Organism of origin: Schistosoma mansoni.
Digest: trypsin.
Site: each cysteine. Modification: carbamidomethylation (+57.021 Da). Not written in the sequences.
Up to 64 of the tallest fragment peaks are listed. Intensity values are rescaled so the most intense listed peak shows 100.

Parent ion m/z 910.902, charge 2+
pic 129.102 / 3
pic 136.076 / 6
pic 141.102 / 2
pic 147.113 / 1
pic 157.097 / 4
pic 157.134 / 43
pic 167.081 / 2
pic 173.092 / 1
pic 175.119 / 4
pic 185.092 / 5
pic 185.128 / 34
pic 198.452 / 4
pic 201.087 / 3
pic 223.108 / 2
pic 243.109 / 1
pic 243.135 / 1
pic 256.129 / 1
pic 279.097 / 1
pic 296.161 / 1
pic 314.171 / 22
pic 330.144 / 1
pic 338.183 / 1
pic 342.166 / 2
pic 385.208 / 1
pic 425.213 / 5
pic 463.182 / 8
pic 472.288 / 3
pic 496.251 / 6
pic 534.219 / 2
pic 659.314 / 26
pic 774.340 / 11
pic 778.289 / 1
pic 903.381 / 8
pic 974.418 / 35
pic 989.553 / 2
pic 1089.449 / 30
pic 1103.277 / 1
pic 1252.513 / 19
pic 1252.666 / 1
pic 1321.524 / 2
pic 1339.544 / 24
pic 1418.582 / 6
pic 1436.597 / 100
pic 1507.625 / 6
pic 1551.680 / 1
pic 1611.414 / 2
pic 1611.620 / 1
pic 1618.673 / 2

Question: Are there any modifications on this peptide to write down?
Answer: No reportable modification.

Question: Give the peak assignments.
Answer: {"y12": 1436.60, "a2": 157.13, "y8": 974.42, "b2": 185.13, "y9": 1089.45, "y5": 659.31, "y11": 1339.54, "b3": 314.17, "y10": 1252.51, "y6": 774.34, "y7": 903.38, "internal PSYD": 463.18, "immonium Y": 136.08, "y13": 1507.63, "y4": 496.25, "y12-H2O": 1418.58, "y3": 425.21, "internal PS": 185.09, "y1": 175.12, "internal PS-CO": 157.10, "internal EA": 201.09, "y11-H2O": 1321.52, "internal PS-H2O": 167.08, "internal PSYDA": 534.22, "y14-H2O": 1618.67, "internal APS": 256.13, "internal IE": 243.14, "b4": 385.21, "y2": 338.18, "b3-H2O": 296.16, "internal YD": 279.10, "internal EA-CO": 173.09}

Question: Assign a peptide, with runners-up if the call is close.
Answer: AIEAPSYDAEDYASYR
Match probability: 99%